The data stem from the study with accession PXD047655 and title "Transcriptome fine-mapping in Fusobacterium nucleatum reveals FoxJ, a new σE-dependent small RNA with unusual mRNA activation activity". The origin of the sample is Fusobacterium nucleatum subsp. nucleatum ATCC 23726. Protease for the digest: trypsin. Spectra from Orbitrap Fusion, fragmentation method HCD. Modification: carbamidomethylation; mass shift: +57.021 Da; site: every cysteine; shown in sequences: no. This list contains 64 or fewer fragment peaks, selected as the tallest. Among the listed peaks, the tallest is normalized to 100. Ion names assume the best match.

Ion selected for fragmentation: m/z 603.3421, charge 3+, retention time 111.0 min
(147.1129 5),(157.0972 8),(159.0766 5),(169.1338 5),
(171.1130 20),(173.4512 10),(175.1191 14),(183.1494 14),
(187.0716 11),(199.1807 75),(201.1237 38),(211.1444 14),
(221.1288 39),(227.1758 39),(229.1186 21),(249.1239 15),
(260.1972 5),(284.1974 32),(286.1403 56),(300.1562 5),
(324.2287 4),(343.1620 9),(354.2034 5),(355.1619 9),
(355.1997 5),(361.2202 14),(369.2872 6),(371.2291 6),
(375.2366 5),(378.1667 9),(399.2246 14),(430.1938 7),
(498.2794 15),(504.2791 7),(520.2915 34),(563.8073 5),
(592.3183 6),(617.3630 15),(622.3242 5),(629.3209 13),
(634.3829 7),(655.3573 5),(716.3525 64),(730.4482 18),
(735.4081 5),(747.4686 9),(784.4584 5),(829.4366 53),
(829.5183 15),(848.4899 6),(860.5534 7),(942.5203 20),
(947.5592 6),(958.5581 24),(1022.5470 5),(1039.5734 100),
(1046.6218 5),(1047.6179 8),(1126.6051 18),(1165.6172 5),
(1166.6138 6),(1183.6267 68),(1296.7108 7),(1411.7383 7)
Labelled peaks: 1039.5734 = y9 | 199.1807 = a2 | 1183.6267 = y11 | 716.3525 = y6 | 286.1403 = int. GID | 829.4366 = y7 | 227.1758 = b2 | 201.1237 = int. LS | 520.2915 = y9^2 | 284.1974 = b3 | 229.1186 = int. ID | 942.5203 = y8 | 171.1130 = int. LG | 1126.6051 = y10 | 498.2794 = y4 | 211.1444 = int. PL | 175.1191 = y1 | 361.2202 = y3 | 399.2246 = int. LGID | 183.1494 = int. PL-28 | 629.3209 = y5 | 1411.7383 = y13 | 1296.7108 = y12 | 592.3183 = y11^2 | 848.4899 = b9-18 | 1166.6138 = y11-18 M+1 | 1165.6172 = y11-18 | 355.1997 = int. IGSP | 563.8073 = y10^2 | 1022.5470 = y9-17 | 324.2287 = int. PLL
First choice: ILGIDIGSPLLSMHSVR - 99%
Modified residues: none
Formula: C80H138N22O23S
Precursor mass error: +1.0 ppm
Intensity explained: 72%
Backbone bonds with an ion: 14 of 16
Protein's organism: Fusobacterium nucleatum
Further peaks fit a co-eluting peptide: TFEVILESLR (2+, m/z 603.84): 249.1239 = b2 | 375.2366 = y3 | 378.1667 = b3 | 504.2791 = y4 | 617.3630 = y5 | 730.4482 = y6 | 829.5183 = y7 | 958.5581 = y8